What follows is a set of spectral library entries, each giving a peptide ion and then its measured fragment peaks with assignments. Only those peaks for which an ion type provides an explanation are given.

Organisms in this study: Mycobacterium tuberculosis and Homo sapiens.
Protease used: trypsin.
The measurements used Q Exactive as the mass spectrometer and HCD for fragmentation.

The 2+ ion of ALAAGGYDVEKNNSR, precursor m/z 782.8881
115.086 104 int(AA-CO)
136.075 348 immonium Y
143.081 67 int(AA)
157.133 789 a2
175.118 144 y1
185.128 999 b2
186.087 54 int(AGG)
200.103 88 int(AAG)
256.165 746 b3
257.124 76 int(AAGG)
262.150 55 y2
278.112 58 int(GGY)
279.095 52 int(YD)
299.206 56 a4
327.200 58 b4
336.118 80 int(GYD)
376.190 85 y3
393.138 107 int(GGYD)
423.723 76 y7++
481.235 77 y8++
490.237 248 y4
562.765 87 y9++
591.279 163 y10++
618.329 457 y5
619.790 398 y11++
655.306 401 y12++
690.827 314 y13++
730.339 64 y6-NH3
747.370 504 y6
846.440 491 y7
944.442 73 y8-NH3
961.466 473 y8
1124.536 174 y9
1181.550 329 y10
1221.536 76 y11-NH3
1238.574 761 y11
1309.607 329 y12
1380.644 328 y13
P(correct): 99%